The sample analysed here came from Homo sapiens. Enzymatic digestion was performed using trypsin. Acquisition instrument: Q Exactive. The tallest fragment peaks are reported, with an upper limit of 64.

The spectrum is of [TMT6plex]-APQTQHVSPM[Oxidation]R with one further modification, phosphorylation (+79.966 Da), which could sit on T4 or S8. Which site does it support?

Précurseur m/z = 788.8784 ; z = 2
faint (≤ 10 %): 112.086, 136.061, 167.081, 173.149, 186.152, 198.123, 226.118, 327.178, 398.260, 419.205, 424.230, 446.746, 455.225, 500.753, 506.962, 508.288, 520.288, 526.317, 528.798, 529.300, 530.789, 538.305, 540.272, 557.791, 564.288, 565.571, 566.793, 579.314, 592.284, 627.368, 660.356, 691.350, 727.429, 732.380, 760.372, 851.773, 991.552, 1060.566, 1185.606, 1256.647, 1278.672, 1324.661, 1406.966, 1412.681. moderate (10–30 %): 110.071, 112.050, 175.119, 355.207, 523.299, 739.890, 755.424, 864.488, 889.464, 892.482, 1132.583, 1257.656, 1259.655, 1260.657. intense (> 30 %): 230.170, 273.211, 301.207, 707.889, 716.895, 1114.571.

The site turns out to be S8: [TMT6plex]-APQTQHVS[Phospho]PM[Oxidation]R. S8 accounts for b4 at 627.368, b5 at 755.424 and b6 at 892.482, which T4 cannot do.

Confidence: 0.99
Assignments:
- y1 +R, 175.119
- y3 +PM[Oxidation], 419.205
- b1 +[TMT6plex]-A, 301.207
- b2 +P, 398.260
- b3 +Q, 526.317
- b4 +T, 627.368
- b5 +Q, 755.424
- b6 +H, 892.482
- b6++, 446.746
- b7 +V, 991.552
- y3-CH4SO, 355.207
- b8-H3PO4, 1060.566
- b8-H3PO4++, 530.789
- b9-H3PO4++, 579.314
- a1, 273.211
- a5, 727.429
- a6, 864.488
- parent-H3PO4++, 739.890
- int PQTQ, 455.225
- int PQTQH, 592.284
- int PQTQHV, 691.350
- imm(H), 110.071
- imm(R-NH3), 112.086
- cleaved tag, 230.170